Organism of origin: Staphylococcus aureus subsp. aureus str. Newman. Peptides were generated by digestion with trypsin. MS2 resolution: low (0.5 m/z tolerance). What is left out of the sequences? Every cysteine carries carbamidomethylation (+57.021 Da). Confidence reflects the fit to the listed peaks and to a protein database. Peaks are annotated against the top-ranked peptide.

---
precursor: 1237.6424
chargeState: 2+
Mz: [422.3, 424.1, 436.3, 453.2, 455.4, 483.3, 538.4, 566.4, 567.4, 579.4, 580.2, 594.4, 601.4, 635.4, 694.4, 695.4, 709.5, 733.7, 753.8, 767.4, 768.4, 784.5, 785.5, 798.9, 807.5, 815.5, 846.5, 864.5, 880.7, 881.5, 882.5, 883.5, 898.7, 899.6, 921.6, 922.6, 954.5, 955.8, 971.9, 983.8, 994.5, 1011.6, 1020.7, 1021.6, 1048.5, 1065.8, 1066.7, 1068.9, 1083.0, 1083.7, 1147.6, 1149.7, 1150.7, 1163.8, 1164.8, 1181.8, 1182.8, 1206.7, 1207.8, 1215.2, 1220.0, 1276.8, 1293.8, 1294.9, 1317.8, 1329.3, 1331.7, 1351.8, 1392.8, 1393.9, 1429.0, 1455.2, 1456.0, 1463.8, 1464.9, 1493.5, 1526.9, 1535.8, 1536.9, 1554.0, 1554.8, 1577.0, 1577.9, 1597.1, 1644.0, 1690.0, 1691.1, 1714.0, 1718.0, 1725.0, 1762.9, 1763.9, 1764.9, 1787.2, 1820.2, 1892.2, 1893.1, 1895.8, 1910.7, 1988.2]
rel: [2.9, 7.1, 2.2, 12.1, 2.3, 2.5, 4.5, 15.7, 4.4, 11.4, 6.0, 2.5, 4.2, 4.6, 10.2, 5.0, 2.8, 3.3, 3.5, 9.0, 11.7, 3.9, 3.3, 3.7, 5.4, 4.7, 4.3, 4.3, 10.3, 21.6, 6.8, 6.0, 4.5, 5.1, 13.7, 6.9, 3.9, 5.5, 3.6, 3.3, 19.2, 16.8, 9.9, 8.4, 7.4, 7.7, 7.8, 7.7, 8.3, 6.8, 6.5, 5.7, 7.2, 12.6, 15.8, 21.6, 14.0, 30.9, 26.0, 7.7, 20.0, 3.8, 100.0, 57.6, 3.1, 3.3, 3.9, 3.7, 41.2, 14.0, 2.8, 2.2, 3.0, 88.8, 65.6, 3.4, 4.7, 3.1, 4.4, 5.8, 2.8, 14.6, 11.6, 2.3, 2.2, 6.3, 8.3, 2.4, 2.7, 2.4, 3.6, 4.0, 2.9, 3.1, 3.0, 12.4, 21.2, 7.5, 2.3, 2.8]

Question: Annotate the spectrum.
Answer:
  579.4 y_5
  694.4 y_6 +D
  807.5 y_7 +L
  921.6 y_8 +N
  1020.7 y_9 +V
  1149.7 y_10 +E
  1206.7 y_11 +G
  1293.8 y_12 +S
  1392.8 y_13 +V
  1463.8 y_14 +A
  1577.0 y_15 +I
  1690.0 y_16 +L
  1892.2 y_18 +SD
  898.7 b_9
  1011.6 b_10 +I
  1181.8 b_12 +AV
  1554.0 b_16
  1988.2 y_19-NH3
  566.4 b_6-NH3
  767.4 b_8-H2O
  768.4 b_8-NH3
  880.7 b_9-H2O
  881.5 b_9-NH3
  1065.8 b_11-NH3
  1163.8 b_12-H2O
  1164.8 b_12-NH3
  1535.8 b_16-H2O
  1536.9 b_16-NH3
  567.4 b_6-NH3 iso1
  695.4 y_6 iso1
  882.5 b_9-NH3 iso1
  922.6 y_8 iso1
  1182.8 b_12 iso1
  1207.8 y_11 iso1
  1294.9 y_12 iso1
  1393.9 y_13 iso1
  1464.9 y_14 iso1
  1577.9 y_15 iso1

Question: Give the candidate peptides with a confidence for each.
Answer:
  QGVQGISDLIAVSGEVNLDFADVK, probability 99%

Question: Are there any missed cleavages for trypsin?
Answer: There are none.

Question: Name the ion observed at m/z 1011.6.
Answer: m/z 1011.6 corresponds to b_10, i.e. the first 10 residues (QGVQGISDLI), charge 1+.

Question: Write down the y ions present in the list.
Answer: y5, y6, y7, y8, y9, y10, y11, y12, y13, y14, y15, y16 and y18.

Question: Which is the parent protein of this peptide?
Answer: Cell division protein FtsZ (ftsZ, P0A031), residues 192 to 215 (shared; other genes: 3).